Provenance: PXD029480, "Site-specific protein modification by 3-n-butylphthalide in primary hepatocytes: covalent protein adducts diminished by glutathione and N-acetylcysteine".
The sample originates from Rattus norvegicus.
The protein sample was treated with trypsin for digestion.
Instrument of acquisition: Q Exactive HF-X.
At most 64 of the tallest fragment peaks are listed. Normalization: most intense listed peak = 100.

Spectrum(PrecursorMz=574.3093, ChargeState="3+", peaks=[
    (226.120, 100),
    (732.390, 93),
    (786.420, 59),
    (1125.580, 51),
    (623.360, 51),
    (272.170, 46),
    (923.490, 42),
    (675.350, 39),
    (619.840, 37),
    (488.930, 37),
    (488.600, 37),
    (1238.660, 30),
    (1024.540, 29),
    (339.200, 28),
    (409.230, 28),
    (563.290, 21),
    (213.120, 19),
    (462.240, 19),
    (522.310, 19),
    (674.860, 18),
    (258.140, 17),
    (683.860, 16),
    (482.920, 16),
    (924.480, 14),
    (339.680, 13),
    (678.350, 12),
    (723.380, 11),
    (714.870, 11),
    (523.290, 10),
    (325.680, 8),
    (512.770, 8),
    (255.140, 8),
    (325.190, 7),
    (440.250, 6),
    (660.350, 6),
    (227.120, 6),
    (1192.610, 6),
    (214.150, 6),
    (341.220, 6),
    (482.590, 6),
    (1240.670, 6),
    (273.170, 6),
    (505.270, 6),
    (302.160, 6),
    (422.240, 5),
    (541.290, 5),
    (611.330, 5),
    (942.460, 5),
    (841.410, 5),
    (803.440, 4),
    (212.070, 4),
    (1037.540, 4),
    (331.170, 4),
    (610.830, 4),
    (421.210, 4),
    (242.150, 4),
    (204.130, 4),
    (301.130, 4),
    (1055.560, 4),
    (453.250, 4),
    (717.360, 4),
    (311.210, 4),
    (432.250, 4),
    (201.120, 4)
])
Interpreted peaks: 272.170 is y2 | 409.230 is y3 | 522.310 is y4 | 623.360 is y5 | 786.420 is y6 | 923.490 is y7 | 462.240 is y7(2+) | 1024.540 is y8 | 512.770 is y8(2+) | 1125.580 is y9 | 563.290 is y9(2+) | 1238.660 is y10 | 619.840 is y10(2+) | 683.860 is y11(2+) | 732.390 is y12(2+) | 258.140 is b3 | 610.830 is y10-18(2+) | 611.330 is y10-17(2+) | 674.860 is y11-18(2+) | 675.350 is y11-17(2+) | 723.380 is y12-18(2+) | 226.120 is internal PQ | 242.150 is internal QI | 301.130 is internal HY | 339.200 is internal PQI | 440.250 is internal PQIT | 678.350 is internal PQITTH
Possible sequences:
1. SAVPQITTHYTIHPR [99%]
Elemental formula: C77H121N23O22; Taxon: Rattus norvegicus; Measured neutral mass: 1719.906 Da; Order taken from the database: S1-V3, P14-R15